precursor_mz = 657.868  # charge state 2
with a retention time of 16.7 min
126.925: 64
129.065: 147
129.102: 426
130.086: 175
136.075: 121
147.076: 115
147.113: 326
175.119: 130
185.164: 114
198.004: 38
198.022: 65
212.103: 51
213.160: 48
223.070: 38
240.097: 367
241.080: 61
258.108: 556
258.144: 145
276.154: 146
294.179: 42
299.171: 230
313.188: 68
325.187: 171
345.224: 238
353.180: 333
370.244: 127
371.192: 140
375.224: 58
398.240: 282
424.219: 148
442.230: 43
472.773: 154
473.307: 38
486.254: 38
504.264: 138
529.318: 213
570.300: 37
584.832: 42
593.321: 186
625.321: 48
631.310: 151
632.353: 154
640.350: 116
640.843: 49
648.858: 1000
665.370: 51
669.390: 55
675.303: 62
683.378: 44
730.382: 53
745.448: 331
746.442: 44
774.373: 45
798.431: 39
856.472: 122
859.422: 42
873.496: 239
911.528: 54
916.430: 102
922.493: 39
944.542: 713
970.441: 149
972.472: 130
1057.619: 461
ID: EQIAQLKEVEK
Chance of being right: 99%
Other candidates: none
Modified residues: none; Calculated monoisotopic mass: 1313.7191 Da; Intensity explained: 68%; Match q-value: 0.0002; Precursor neutral mass: 1313.721 Da; Residues whose order the peaks leave open: E1-Q2
Fragment ions:
* 648.858 = precursor-H2O++
* 944.542 = y8+
* 258.108 = b2+
* 1057.619 = y9+
* 129.102 = y1-H2O+
* 240.097 = b2-H2O+
* 353.180 = b3-H2O+
* 745.448 = y6+
* 147.113 = y1+
* 873.496 = y7+
* 529.318 = y9++
* 130.086 = y1-NH3+
* 632.353 = y5+
* 472.773 = y8++
* 424.219 = b4-H2O+
* 276.154 = y2+
* 258.144 = y2-H2O+
* 371.192 = b3+
* 504.264 = y4+
* 370.244 = internal-QLK
* 856.472 = y7-NH3+
* 313.188 = internal-QIA
* 241.080 = b2-NH3+
* 375.224 = y3+
* 665.370 = b6-H2O+
* 683.378 = b6+
* 442.230 = b4+
* 584.832 = y10-NH3++
* 922.493 = b8-H2O+
* 486.254 = y4-H2O+

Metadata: Protease for the digest: trypsin. The experiment used HCD for fragmentation.